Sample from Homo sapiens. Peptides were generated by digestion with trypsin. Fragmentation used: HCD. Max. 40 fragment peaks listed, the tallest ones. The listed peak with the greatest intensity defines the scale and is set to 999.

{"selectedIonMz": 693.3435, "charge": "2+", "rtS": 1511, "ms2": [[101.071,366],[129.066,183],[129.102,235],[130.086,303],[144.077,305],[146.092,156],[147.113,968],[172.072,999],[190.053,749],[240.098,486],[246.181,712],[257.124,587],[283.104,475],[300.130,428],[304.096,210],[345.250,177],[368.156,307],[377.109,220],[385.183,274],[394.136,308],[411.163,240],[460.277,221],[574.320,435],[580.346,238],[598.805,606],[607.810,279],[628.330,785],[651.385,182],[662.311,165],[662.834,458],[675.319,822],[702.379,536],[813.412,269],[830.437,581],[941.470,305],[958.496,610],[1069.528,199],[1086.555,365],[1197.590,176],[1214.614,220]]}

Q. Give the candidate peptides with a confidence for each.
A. [Carbamyl]-QQQQQQNDVVK (confidence 0.99)

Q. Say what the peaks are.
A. 147.113 [y1], 246.181 [y2], 345.250 [y3], 460.277 [y4], 574.320 [y5], 702.379 [y6], 830.437 [y7], 958.496 [y8], 1086.555 [y9], 1214.614 [y10], 607.810 [y10^2], 172.072 [b1], 300.130 [b2], 129.102 [y1-18], 130.086 [y1-17], 813.412 [y7-17], 941.470 [y8-17], 1069.528 [y9-17], 1197.590 [y10-17], 598.805 [y10-18^2], 283.104 [b2-17], 411.163 [b3-17], 144.077 [a1], 257.124 [internal-QQ], 385.183 [internal-QQQ], 101.071 [imm(Q)]

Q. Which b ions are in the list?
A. b1 and b2.

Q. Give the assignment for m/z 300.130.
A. That's b2 at m/z 300.130, in other words the first 2 residues (QQ), charge 1+.

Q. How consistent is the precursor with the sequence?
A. The calculated m/z equals 693.3420; accordingly, the error equals +2.1 ppm.

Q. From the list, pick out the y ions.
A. y1, y2, y3, y4, y5, y6, y7, y8, y9 and y10.